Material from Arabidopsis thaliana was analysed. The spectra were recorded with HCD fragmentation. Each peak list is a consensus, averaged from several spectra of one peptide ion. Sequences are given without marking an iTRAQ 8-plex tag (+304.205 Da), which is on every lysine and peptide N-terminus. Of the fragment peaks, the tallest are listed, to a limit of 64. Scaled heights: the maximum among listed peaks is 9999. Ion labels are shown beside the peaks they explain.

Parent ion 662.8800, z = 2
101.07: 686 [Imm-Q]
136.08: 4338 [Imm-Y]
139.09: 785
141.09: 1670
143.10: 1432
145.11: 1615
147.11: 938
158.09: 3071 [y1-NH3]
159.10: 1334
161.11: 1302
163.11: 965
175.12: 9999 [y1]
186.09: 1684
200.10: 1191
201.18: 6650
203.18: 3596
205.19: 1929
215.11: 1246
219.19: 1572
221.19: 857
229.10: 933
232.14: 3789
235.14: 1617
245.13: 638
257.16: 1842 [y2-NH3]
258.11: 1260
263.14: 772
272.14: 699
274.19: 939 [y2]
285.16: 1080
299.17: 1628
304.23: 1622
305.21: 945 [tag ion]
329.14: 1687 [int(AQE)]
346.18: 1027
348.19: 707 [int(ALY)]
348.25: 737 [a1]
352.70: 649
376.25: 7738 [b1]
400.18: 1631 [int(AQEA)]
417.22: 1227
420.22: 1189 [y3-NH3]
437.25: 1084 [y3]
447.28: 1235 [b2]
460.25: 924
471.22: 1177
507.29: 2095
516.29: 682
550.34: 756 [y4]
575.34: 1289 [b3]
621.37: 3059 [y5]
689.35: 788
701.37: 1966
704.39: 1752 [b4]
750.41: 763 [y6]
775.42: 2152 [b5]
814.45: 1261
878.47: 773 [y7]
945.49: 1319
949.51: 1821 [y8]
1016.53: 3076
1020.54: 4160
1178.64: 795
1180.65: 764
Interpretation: AAQEALYVR - 99%
Chemical formula: C52[13C]7H97N16[15N]O17
Matched intensity: 44%
Backbone bonds with an ion: 8 of 8
Protein match: Fructose-bisphosphate aldolase 8, cytosolic (FBA8, Q9LF98)
Protein positions: 317-325